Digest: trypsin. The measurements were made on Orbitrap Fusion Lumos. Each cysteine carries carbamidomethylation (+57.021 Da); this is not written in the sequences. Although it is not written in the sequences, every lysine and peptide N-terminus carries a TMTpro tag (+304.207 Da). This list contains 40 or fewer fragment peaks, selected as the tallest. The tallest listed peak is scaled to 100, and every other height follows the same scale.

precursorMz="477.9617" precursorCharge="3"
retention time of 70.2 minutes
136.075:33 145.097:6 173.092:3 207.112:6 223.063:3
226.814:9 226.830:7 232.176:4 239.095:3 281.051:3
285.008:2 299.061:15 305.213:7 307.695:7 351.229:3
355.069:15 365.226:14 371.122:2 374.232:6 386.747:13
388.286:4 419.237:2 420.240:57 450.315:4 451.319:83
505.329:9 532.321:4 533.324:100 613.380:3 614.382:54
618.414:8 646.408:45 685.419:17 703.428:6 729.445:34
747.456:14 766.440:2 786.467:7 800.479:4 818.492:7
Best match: DLLTAYK (confidence 99%)
Modifications: only the fixed ones
Intensity explained: 79%
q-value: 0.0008
Precursor neutral mass: 1430.863 Da
Annotation:
y1	451.319
y2	614.382
y2^2+	307.695
y3	685.419
y4	786.467
b1	420.240
b2	533.324
b3	646.408
b4	747.456
b5	818.492
b4-H2O	729.445
b5-H2O	800.479
a2	505.329
a3	618.414
int(TA-CO)	145.097
int(TA)	173.092
imm Y	136.075
tag ion	305.213